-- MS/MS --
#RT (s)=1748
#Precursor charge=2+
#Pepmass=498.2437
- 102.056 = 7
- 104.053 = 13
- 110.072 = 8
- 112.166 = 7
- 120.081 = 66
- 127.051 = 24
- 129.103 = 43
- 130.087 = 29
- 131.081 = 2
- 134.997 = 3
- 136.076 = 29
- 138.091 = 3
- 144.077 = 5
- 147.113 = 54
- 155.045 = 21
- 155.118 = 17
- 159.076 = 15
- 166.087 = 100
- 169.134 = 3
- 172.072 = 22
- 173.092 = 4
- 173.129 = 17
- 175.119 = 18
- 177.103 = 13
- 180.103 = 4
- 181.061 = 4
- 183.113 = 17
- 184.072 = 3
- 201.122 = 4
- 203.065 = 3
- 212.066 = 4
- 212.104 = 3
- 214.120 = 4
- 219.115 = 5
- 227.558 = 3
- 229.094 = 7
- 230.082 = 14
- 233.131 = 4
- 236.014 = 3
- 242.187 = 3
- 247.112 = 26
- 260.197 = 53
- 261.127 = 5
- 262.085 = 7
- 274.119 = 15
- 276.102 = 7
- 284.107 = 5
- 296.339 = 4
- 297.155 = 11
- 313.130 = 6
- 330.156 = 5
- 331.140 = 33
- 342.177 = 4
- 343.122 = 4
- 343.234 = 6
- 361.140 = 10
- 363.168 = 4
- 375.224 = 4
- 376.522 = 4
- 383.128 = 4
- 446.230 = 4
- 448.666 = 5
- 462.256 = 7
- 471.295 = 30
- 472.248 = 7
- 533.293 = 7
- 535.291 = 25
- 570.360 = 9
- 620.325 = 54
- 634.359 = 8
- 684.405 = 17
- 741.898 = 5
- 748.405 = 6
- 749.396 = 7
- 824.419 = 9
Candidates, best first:
1. GNGFSASDLK (confidence 99%)
Modified residues: none; Elemental formula: C42H66N12O16; Precursor error: +0.9 ppm; Share of listed intensity explained: 38%; Bonds covered: 8 of 9; From protein: Methyl-accepting chemotaxis protein (TPE_1165, S5ZU23); Protein positions: 63-72; Neutral mass: 994.473 Da
Labelled peaks:
120.081: imm F
147.113: y1
620.325: y6
260.197: y2
129.103: y1-H2O
130.087: y1-NH3
172.072: b2
155.045: b2-NH3
824.419: y8
462.256: y4
533.293: y5
229.094: b3
144.077: a2
375.224: y3
363.168: internal GFSA
212.066: b3-NH3
242.187: y2-H2O

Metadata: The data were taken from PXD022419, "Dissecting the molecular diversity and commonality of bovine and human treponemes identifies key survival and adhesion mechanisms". Recorded for this sample: organism: Treponema pedis; material: cell pellet. Proteolysis: trypsin. Spectra from Q Exactive.